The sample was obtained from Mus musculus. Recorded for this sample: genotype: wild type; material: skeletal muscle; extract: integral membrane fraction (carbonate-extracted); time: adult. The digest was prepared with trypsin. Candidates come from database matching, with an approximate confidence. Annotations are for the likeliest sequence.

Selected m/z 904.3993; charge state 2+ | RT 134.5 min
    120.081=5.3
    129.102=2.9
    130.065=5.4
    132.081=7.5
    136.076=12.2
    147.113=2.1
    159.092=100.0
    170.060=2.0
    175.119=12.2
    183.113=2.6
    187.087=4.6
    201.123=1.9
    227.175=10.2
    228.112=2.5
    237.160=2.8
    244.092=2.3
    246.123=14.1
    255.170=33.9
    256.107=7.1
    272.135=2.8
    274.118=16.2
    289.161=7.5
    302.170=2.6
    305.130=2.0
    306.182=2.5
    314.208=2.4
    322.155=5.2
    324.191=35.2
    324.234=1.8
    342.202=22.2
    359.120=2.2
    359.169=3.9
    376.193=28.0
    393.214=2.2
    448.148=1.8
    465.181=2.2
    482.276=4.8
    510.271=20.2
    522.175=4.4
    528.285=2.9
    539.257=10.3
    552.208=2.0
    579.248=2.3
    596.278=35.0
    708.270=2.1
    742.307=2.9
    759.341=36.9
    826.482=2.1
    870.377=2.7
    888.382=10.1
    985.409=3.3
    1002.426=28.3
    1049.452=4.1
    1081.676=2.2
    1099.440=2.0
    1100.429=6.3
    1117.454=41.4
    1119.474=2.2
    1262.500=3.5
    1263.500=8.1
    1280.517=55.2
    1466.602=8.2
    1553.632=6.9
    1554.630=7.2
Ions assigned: y1 +R = 175.12, y2 +N = 289.16, y3 +S = 376.19, y4 +Y = 539.26, y5 +G = 596.28, y6 +Y = 759.34, y7 +E = 888.38, y8 +N = 1002.43, y9 +D = 1117.45, y10 +Y = 1280.52, y11 +W = 1466.60, y12 +S = 1553.63, b2 +[+27.9949]-LI = 255.17, b3 +S = 342.20, b4 +W = 528.29, b8 = 1049.45, y2-NH3 = 272.14, y3-NH3 = 359.17, y5-NH3 = 579.25, y7-H2O = 870.38, y8-NH3 = 985.41, y9-H2O = 1099.44, y9-NH3 = 1100.43, y10-H2O = 1262.50, y10-NH3 = 1263.50, b2-H2O = 237.16, b3-H2O = 324.19, b4-H2O = 510.27, a2 = 227.18, a3 = 314.21, int IS-H2O = 183.11, int IS = 201.12, int NE = 244.09, int SW-CO = 246.12, int SW-H2O = 256.11, int SW = 274.12, int DNE = 359.12, int SWYD = 552.21, Y immonium = 136.08, W immonium = 159.09, y12 13C = 1554.63
Proposed sequence: [+27.9949]-LISWYDNEYGYSNR (confidence 85%)
Elemental formula: C82H110N20O27 | Matched intensity: 89% | Residues whose order the peaks leave open: L1-I2